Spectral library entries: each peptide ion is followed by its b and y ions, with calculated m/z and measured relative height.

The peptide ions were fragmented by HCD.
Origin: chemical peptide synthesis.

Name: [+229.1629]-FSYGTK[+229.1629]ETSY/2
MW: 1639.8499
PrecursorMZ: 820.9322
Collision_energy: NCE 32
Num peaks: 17
182.081 3 y1
269.113 4 y2
377.239 79 b1
464.271 60 b2
571.834 32 b6 2+
627.334 37 b3
636.355 100 b7 2+
684.355 25 b4
686.879 69 b8 2+
730.395 66 b9 2+
785.403 26 b5
856.461 33 y5
957.509 25 y6
1014.531 74 y7
1142.661 3 b6
1177.594 41 y8
1264.626 95 y9

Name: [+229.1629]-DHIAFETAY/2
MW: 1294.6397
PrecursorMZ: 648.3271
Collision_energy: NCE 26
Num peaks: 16
182.081 21 y1
253.118 21 y2
333.692 41 b4 2+
345.197 3 b1
354.166 10 y3
407.226 41 b5 2+
471.748 100 b6 2+
482.256 31 b2
522.272 95 b7 2+
557.790 31 b8 2+
595.340 41 b3
666.377 79 b4
813.446 36 b5
942.488 49 b6
1043.536 13 b7
1114.573 5 b8

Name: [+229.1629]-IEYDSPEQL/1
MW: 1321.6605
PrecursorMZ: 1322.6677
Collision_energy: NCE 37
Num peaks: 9
260.160 3 y2
343.254 38 b1
472.297 62 b2
486.256 3 y4
635.360 14 b3
750.387 100 b4
837.419 24 b5
1063.515 5 b7
1191.573 3 b8

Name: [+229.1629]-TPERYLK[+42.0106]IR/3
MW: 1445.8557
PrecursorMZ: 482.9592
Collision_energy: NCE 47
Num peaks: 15
175.119 71 y1
288.203 17 y2
331.218 100 b1
357.211 32 b4 2+
438.742 11 b5 2+
445.782 7 y6 2+
458.309 33 y3
495.285 7 b6 2+
510.303 1 y7 2+
557.313 19 b3
558.830 9 y8 2+
571.393 32 y4
580.337 4 b7 2+
734.456 24 y5
989.562 3 b6

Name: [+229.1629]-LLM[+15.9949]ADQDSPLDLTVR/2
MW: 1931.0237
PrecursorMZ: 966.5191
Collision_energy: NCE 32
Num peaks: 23
175.119 27 y1
274.187 4 y2
343.254 53 b1
375.235 7 y3
456.338 42 b2
488.319 97 y4
603.374 15 b3
674.411 7 b4
789.438 26 b5
813.483 17 y7
900.515 100 y8
917.496 5 b6
1015.542 9 y9
1032.523 37 b7
1119.555 15 b8
1143.600 39 y10
1258.627 11 y11
1329.664 19 y12
1444.719 18 b11
1476.700 7 y13
1589.784 7 y14
1658.851 1 b13
1757.919 2 b14

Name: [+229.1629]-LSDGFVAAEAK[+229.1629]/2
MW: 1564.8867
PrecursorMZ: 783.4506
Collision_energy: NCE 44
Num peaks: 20
343.254 61 b1
376.276 58 y1
430.286 24 b2
447.313 73 y2
545.313 100 b3
576.355 23 y3
602.335 41 b4
647.393 24 y4
718.430 31 y5
749.403 65 b5
817.498 11 y6
848.472 32 b6
919.509 26 b7
964.567 3 y7
990.546 14 b8
1021.588 14 y8
1119.588 11 b9
1136.615 3 y9
1190.625 3 b10
1223.647 6 y10